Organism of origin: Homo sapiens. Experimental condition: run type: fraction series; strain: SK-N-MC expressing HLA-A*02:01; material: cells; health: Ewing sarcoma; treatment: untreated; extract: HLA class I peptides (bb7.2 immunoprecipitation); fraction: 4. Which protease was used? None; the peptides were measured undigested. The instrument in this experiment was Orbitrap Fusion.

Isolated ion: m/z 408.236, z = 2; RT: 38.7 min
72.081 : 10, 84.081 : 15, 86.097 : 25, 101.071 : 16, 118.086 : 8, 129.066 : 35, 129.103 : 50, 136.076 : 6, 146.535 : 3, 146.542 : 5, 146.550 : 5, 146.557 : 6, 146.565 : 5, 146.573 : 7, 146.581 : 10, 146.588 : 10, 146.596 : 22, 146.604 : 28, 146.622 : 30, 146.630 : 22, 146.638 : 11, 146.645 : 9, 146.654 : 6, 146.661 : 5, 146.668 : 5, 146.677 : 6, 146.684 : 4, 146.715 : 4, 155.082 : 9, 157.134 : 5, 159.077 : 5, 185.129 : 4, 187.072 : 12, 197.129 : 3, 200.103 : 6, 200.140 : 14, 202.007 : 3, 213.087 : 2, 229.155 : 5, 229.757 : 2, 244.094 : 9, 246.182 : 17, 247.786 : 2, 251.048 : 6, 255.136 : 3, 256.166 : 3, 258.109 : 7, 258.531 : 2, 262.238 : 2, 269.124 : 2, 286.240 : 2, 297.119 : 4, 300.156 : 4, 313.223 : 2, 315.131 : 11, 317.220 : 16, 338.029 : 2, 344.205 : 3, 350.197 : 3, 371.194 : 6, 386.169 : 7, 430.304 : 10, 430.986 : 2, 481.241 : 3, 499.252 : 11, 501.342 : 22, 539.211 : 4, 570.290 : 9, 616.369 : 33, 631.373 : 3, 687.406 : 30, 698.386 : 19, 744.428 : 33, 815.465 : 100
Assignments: 72.081 [V immonium], 84.081 [K-NH3 immonium], 86.097 [L/I immonium], 101.071 [a2], 118.086 [y1], 129.066 [b2], 157.134 [internal AL-CO], 159.077 [internal AD-CO], 185.129 [internal AL], 187.072 [internal AD], 200.103 [b3], 200.140 [internal AK], 229.155 [y2-NH3], 244.094 [internal GAD], 246.182 [y2], 256.166 [internal ALA], 258.109 [internal ADA], 297.119 [b4-H2O], 300.156 [internal DAL], 313.223 [internal LAK], 315.131 [b4], 317.220 [y3], 344.205 [y7²⁺], 371.194 [internal ADAL], 386.169 [b5], 430.304 [y4], 481.241 [b6-H2O], 499.252 [b6], 501.342 [y5], 570.290 [b7], 616.369 [y6], 687.406 [y7], 698.386 [b8], 744.428 [y8], 815.465 [parent]
Proposed peptide: AGADALAKV
Certainty: very high, 99%
Lower-ranked matches: none close
Calculated mass: 814.4549 Da | Bond coverage: 8 of 8 | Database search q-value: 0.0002 | Neutral mass: 814.457 Da